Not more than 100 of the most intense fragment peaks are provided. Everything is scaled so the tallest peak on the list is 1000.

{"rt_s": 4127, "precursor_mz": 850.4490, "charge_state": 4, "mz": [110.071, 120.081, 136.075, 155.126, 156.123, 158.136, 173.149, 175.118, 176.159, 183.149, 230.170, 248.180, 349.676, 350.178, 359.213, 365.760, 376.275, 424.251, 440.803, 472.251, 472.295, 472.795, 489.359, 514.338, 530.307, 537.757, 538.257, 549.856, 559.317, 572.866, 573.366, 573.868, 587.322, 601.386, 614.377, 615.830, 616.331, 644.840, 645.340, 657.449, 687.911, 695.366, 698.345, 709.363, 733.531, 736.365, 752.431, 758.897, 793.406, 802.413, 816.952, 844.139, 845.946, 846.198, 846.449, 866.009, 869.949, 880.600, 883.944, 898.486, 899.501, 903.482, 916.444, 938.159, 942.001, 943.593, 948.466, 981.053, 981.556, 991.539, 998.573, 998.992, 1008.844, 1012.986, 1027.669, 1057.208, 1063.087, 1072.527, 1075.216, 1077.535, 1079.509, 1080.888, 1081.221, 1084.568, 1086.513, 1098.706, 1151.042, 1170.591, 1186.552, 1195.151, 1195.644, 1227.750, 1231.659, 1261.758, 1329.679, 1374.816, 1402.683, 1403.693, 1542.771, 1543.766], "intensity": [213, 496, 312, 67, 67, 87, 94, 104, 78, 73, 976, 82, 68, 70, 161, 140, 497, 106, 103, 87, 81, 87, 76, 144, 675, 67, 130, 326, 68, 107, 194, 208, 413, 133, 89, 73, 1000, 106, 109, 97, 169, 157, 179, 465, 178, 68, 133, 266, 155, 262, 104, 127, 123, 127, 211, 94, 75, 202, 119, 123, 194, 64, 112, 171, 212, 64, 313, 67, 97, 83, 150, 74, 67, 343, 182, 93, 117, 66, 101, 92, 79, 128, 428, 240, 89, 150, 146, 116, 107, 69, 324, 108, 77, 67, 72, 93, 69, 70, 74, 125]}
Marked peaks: immonium F (120.081), immonium Y (136.075), cleaved tag (230.170), b1 (359.213), y1 (376.275), y3++ (440.803), b2 (472.295), b4++ (472.795), y4++ (514.338), b5++ (530.307), y5++ (549.856), b3 (587.322), y6++ (614.377), b7++ (616.331), b8++ (644.840), internal DK[TMT6plex]N[Deamidated]G (645.340), y7++ (687.911), b9++ (709.363), y2 (733.531), y8++ (752.431), b10++ (758.897), b11-H2O++ (793.406), b11++ (802.413), y9++ (816.952), prec-H2O++++ (845.946), prec-NH3++++ (846.198), prec-NH3++++ M+1 (846.449), y3 (880.600), b12++ (883.944), y10++ (898.486), y18+++ (938.159), y11++ (942.001), b13++ (948.466), y12++ (991.539), b14++ (1012.986), y4 (1027.669), y14++ (1084.568), b15++ (1086.513), y5 (1098.706), b16++ (1151.042), y16++ (1170.591), b17++ (1186.552), y6 (1227.750), b7 (1231.659), y7 (1374.816)
Match: [TMT6plex]-ELDK[TMT6plex]N[Deamidated]GDGEVSYEEFEAFFK[TMT6plex]K[TMT6plex]
ID confidence: 99%
Runners-up: nothing close
Modifications: a TMT 6/10/11-plex tag on the N-terminus, a TMT 6/10/11-plex tag on K4, deamidation on N5, a TMT 6/10/11-plex tag on K20 and a TMT 6/10/11-plex tag on K21
Elemental formula: C144[13C]16H240N28[15N]4O48
Calculated mass: 3397.7741 Da
Matched intensity: 64%
Cleavages seen: 19 of 20
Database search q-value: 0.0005
Protein: Protein S100-G (S100g, P97816)
Organism: Mus musculus
Observed mass: 3397.767 Da
Residues whose order the peaks leave open: G6-D7

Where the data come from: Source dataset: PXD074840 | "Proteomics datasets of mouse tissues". Source organism: Mus musculus. Experimental condition: strain: C57BL/6N; sex: male and female mixed in TMT set. The peptides result from digestion with trypsin. Tandem mass spectra were obtained on Orbitrap Exploris 240 by means of HCD fragmentation.